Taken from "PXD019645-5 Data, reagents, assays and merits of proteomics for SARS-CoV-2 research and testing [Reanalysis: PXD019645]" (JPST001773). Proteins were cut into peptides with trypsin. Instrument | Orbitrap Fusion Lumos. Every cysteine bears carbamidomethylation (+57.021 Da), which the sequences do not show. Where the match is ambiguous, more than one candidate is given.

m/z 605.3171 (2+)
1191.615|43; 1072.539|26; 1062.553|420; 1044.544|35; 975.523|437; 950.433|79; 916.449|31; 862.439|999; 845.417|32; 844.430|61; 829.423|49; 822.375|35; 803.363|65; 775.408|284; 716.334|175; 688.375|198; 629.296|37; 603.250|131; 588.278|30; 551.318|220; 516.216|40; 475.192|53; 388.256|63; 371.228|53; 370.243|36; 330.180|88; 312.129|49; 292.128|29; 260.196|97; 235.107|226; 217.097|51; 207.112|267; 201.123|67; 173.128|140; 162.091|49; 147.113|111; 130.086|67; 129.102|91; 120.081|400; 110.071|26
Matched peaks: 862.439: y7 | 975.523: y8 | 1062.553: y9 | 120.081: imm(F) | 775.408: y6 | 207.112: a2 | 235.107: b2 | 551.318: y4 | 688.375: y5 | 173.128: internal-SI-CO | 147.113: y1 | 260.196: y2 | 129.102: y1-H2O | 330.180: b3-H2O | 950.433: b8 | 201.123: internal-SI | 130.086: y1-NH3 | 388.256: y3 | 844.430: y7-H2O | 371.228: y3-NH3 | 475.192: internal-SSHY | 217.097: b2-H2O | 312.129: internal-SSH | 516.216: internal-SHYQ | 370.243: y3-H2O | 822.375: b7 | 1044.544: y9-H2O | 845.417: y7-NH3 | 292.128: internal-YQ | 110.071: imm(H)
Suggested sequence: FSISSHYQLK
Posterior probability: 99%
PTMs: none
Formula: C56H84N14O16
Precursor mass error: +0.6 ppm
Share of listed intensity explained: 88%
Cleavages seen: 9 of 9
Neutral mass: 1208.620 Da
Order not shown by the fragments: none